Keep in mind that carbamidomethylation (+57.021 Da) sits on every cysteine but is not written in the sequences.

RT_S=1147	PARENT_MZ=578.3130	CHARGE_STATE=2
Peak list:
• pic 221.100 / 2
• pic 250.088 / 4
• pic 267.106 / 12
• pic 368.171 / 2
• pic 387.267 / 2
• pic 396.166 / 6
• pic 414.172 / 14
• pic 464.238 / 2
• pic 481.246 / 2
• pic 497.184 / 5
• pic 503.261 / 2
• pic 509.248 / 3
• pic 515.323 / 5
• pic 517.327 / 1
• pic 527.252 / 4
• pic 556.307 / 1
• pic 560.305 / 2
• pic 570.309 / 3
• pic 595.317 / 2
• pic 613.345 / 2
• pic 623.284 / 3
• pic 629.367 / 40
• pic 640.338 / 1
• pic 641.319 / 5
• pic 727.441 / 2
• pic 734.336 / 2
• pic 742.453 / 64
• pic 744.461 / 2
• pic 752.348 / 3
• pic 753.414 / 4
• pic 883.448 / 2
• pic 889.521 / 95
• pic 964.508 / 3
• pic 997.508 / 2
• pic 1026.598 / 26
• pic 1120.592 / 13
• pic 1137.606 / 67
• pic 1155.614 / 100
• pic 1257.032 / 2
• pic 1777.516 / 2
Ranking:
1) EHFINQLVR - firm
Formula: C52H82N16O14
Precursor mass error: -7.1 ppm
Explained intensity: 68%
Bonds covered: 5 of 8
Protein match: 60S ribosomal protein L7 (PDIGIT_LOCUS3880, A0A9W4U888)
Taxon: Periconia digitata
Neutral mass: 1154.611 Da
Interpreted peaks: 1155.61 -> precursor; 889.52 -> y7; 742.45 -> y6; 629.37 -> y5; 414.17 -> b3; 267.11 -> b2; 396.17 -> b3-H2O; 515.32 -> y4; 527.25 -> b4; 623.28 -> b5-H2O; 509.25 -> b4-H2O; 387.27 -> y3

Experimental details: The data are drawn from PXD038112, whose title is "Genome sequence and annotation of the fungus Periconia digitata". Source organism: Periconia digitata. Experimental condition: strain: Y3 (CNCM I-4278); material: mycelium. Protein cleavage by trypsin. Data acquired on timsTOF Pro.